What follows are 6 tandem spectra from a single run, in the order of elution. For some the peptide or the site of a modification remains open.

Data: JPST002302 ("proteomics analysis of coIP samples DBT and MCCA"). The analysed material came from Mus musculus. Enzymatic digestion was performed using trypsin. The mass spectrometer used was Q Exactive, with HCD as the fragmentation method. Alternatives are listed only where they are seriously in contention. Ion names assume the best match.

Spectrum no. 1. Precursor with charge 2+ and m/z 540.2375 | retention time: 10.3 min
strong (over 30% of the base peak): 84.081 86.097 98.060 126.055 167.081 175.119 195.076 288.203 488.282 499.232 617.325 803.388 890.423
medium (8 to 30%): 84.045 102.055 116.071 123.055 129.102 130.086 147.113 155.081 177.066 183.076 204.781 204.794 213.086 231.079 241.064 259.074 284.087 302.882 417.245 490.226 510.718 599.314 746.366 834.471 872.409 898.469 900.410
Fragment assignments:
803.388  y7
288.203  y2
86.097  immonium L/I
617.325  y5
488.282  y4
890.423  y8
175.119  y1
102.055  immonium E
84.045  immonium E-H2O
259.074  b2-H2O
417.245  y3
746.366  y6
213.086  b2-CH4SO
872.409  y8-H2O
599.314  y5-H2O
Candidate: (+42.01)-M(+15.99)SGEEAEIR
Estimated confidence: 0.90
Lower-ranked matches: -
Theoretical neutral mass: 1078.4601 Da | Error: +0.3 ppm

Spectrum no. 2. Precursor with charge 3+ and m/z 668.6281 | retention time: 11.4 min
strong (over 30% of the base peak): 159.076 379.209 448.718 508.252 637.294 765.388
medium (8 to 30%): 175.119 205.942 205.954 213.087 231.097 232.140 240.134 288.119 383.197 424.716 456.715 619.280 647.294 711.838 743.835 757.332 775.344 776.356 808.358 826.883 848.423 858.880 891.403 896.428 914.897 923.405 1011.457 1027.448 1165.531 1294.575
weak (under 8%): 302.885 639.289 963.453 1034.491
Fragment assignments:
637.294  y5
159.076  b2
508.252  y4
765.388  y6
448.718  y7²⁺
379.209  y3
647.294  prec-CH4SO³⁺
896.428  y7
383.197  y6²⁺
711.838  y12-CH4SO²⁺
776.356  y13-CH4SO²⁺
175.119  y1
826.883  y14-CH4SO²⁺
923.405  y15²⁺
858.880  y14²⁺
1011.457  y8
288.119  b3
213.087  internal ET-H2O
743.835  y12²⁺
775.344  b7
619.280  y5-H2O
232.140  y2
1294.575  y11-CH4SO
231.097  internal ET
1165.531  y10-CH4SO
891.403  y15-CH4SO²⁺
808.358  y13²⁺
757.332  b7-H2O
914.897  y15-NH3²⁺
Candidate: SAETEKEM(+15.99)AN(+0.98)MKEEFGR
Estimated confidence: 0.98
Lower-ranked matches: -
Theoretical neutral mass: 2002.8612 Da | Error: +0.6 ppm

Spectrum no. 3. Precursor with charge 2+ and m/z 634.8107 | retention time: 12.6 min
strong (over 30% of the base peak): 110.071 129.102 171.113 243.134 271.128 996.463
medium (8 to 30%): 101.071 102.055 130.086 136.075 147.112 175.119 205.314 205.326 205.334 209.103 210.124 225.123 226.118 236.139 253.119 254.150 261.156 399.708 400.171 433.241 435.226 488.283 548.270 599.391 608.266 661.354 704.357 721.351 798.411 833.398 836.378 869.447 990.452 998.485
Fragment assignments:
129.102  y1-H2O
243.134  a2
110.071  immonium H
271.128  b2
147.112  y1
661.354  y6
608.266  b5
130.086  y1-NH3
869.447  y8
998.485  y9
261.156  y2
798.411  y7
400.171  b3
433.241  y4
548.270  y5
399.708  y7²⁺
435.226  y8²⁺
102.055  immonium E
253.119  b2-H2O
209.103  internal AH
836.378  b7
990.452  b9-H2O
721.351  b6
Candidate: (+42.01)-DLEAHIDTANK
Estimated confidence: 0.85
Lower-ranked matches: -
Theoretical neutral mass: 1267.6044 Da | Error: +1.9 ppm

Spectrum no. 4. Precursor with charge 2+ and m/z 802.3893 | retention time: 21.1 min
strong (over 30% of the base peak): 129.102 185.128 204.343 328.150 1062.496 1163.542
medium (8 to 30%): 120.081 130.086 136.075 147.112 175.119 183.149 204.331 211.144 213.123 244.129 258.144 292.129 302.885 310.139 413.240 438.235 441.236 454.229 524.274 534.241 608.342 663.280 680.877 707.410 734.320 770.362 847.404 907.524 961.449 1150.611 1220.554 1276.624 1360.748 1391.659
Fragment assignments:
328.150  b3
129.102  y1-H2O
1163.542  y10
185.128  a2
1062.496  y9
213.123  b2
258.144  y2-H2O
310.139  b3-H2O
734.320  y6
1391.659  y12
147.112  y1
534.241  y4
847.404  y7
441.236  b4
130.086  y1-NH3
961.449  y8
413.240  a4
524.274  b5-H2O
663.280  y5
1276.624  y11
Candidate: (+26.02)-VSDLTTNLAEEEEK
Estimated confidence: 0.80
Lower-ranked matches: -

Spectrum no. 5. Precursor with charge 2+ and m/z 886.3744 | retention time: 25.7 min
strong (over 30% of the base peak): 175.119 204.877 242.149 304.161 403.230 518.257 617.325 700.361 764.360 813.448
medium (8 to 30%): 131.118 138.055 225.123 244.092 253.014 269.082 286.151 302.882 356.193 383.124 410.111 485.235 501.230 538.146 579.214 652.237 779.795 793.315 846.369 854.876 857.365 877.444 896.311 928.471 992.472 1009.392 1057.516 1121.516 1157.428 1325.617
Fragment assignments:
175.119  y1
518.257  y4
403.230  y3
304.161  y2
617.325  y5
700.361  y6-CH4SO
764.360  y6
242.149  b2
813.448  y7-CH4SO
877.444  y7
928.471  y8-CH4SO
992.472  y8
1057.516  y9-CH4SO
286.151  y2-H2O
538.146  b4
501.230  y4-NH3
1121.516  y9
356.193  b3
225.123  b2-NH3
Candidate: LQNEIEDLM(+15.99)VDVER and an iron(III) ion in place of three protons (+52.911 Da), position not fixed by the fragments
Estimated confidence: 0.90
Lower-ranked matches: -

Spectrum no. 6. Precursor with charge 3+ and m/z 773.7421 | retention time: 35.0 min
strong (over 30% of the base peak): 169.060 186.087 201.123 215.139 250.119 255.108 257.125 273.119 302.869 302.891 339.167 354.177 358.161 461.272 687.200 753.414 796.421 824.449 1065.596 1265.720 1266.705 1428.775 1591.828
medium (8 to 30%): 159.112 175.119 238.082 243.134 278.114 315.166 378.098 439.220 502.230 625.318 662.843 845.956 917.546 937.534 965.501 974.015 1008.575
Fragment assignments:
1065.596  y10
1265.720  y12
186.087  b2
255.108  b3-H2O
169.060  b2-NH3
201.123  internal SI
1591.828  y14
1428.775  y13
354.177  b4-H2O
257.125  internal QQ
796.421  y14²⁺
273.119  b3
753.414  y6
824.449  y7
965.501  y17-NH3²⁺
974.015  y17²⁺
439.220  y3
1008.575  y9
845.956  y15²⁺
937.534  y8
625.318  y5
315.166  internal QSV
Candidate: GQSVQQVYYSIGALAKSVYEK isolated at M+1
Estimated confidence: 0.99
Lower-ranked matches: -
Theoretical neutral mass: 2317.1954 Da